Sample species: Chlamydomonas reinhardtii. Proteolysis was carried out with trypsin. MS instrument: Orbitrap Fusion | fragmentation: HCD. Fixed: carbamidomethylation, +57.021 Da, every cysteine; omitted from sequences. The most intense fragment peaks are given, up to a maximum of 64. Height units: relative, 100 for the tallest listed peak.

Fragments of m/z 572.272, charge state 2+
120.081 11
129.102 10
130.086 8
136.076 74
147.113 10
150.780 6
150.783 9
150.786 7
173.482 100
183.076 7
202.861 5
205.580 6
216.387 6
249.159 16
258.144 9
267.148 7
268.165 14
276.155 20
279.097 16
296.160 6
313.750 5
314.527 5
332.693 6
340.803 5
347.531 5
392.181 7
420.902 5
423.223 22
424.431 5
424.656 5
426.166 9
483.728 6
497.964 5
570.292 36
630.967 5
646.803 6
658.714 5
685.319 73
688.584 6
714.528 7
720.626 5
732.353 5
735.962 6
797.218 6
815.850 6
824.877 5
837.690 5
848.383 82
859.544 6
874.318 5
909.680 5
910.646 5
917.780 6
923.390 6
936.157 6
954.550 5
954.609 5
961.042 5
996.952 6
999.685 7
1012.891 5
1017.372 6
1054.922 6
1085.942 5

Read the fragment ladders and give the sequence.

The neutral mass is 1142.529 Da for the 2+ precursor at m/z 572.272.

Starting from water plus a proton (19.018), the y series reads from the C-terminus:
y1 147.113: +128.095 = K
y2 276.155: +129.042 = E
y3 423.223: +147.068 = F
y4 570.292: +147.069 = F
y5 685.319: +115.027 = D
y6 848.383: +163.064 = Y
Subtracting the last y ion from MH+: 295.15 = unidentified residues

b series read N-terminus first; origin at a proton (1.007):
b? 183.076: +182.069 = unidentified residues
b? 296.160: +113.084 = L/I

What the steps support is [182.069]LYDFFEK; they leave the rest open. L = Leu or Ile.

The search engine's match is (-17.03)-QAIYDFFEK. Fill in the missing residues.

(-17.03)-QA accounts for the 182.069 gap (calc. 182.069).
Calculated mass 1142.528 Da; observed 1142.529 Da.

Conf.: secure, 99%
Assigned peaks: y1 = 147.113; y2 = 276.155; y3 = 423.223; y4 = 570.292; y5 = 685.319; y6 = 848.383; b2 = 183.076; b3 = 296.160; y1-H2O = 129.102; y1-NH3 = 130.086; y2-H2O = 258.144; a3 = 268.165; YD internal = 279.097; IYD internal = 392.181; YDF internal = 426.166; F immonium = 120.081; Y immonium = 136.076